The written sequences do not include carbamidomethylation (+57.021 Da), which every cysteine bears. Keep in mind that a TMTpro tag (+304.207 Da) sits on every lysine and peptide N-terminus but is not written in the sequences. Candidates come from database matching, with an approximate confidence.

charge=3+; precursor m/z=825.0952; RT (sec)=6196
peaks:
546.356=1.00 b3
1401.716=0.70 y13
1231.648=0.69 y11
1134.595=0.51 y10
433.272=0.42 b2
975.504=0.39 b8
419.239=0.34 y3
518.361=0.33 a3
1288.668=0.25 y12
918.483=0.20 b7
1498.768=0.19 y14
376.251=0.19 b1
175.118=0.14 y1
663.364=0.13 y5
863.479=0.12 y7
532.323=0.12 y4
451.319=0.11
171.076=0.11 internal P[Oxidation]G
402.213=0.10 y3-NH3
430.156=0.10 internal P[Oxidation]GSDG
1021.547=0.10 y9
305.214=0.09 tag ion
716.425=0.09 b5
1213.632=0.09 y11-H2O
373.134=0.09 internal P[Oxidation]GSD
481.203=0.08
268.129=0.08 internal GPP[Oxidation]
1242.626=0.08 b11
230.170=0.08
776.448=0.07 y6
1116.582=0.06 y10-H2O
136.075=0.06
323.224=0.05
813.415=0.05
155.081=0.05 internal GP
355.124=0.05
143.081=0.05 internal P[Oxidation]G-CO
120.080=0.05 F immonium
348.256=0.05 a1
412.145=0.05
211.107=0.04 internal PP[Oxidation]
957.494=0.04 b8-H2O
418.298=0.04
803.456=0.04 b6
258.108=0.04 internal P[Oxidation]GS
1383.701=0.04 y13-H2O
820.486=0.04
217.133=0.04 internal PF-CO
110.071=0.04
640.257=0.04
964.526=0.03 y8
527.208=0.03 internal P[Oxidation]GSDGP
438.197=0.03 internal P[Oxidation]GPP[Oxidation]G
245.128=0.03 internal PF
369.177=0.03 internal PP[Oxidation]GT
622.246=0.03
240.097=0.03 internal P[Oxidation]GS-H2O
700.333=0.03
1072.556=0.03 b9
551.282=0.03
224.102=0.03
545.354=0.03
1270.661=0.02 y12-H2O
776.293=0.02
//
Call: AGLP[Oxidation]GSDGPP[Oxidation]GPP[Oxidation]GTSLMLPFR
Confidence in the match: 0.75

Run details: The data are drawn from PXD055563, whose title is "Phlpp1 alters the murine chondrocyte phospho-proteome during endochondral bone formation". The specimen is from Mus musculus. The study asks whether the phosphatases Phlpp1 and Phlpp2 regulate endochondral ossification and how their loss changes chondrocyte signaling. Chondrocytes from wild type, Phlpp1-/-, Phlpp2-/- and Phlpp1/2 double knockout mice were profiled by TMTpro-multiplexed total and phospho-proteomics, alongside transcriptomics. Recorded for this sample: material: chondrocytes; extract: total protein (unenriched); fraction: 09. Proteins were proteolysed with trypsin. The data come from Orbitrap Fusion Lumos.